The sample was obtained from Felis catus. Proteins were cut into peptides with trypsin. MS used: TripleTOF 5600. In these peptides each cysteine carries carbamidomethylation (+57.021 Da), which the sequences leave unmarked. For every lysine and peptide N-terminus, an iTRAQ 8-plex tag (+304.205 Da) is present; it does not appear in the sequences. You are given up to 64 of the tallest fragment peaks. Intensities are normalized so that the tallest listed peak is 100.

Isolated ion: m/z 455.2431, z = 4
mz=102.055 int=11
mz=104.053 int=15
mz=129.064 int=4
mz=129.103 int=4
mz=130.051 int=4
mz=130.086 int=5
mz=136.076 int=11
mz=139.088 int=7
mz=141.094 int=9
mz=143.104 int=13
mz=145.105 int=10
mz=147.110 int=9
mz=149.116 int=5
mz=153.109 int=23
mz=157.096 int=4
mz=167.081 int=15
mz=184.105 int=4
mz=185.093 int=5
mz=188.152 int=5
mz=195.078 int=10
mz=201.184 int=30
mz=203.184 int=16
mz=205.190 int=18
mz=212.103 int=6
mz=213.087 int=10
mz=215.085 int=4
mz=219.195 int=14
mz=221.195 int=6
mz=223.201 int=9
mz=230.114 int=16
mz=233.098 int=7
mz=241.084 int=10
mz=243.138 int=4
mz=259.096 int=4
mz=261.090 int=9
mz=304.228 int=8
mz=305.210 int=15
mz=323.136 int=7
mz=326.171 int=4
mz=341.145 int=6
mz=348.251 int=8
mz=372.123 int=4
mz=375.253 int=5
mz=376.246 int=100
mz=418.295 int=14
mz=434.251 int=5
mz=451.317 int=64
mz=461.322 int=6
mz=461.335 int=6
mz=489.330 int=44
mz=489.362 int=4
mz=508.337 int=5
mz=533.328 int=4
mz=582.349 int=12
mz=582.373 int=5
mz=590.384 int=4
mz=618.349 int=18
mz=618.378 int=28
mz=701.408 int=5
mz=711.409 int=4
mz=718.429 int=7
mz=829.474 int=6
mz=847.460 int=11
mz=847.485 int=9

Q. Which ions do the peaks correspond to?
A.
b1+	376.25
y1+	451.32
b2+	489.33
b3+	618.38
int TQ	230.11
immonium M	104.05
whole tag	305.21
y2+	582.35
immonium E	102.06
int ME	261.09
b5+	847.49
a1+	348.25
b5-H2O+	829.47
int TQ-H2O	212.10
a2+	461.34
b4-H2O+	701.41
y3+	711.41
a3+	590.38

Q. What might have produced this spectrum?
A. ALETQMEEMK (confidence 99%)

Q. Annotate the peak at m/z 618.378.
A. The ion b3+ accounts for m/z 618.378: the first 3 residues (ALE), charge 1+.

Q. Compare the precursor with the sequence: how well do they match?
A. Theory gives m/z 455.2454; the error is then -5.0 ppm.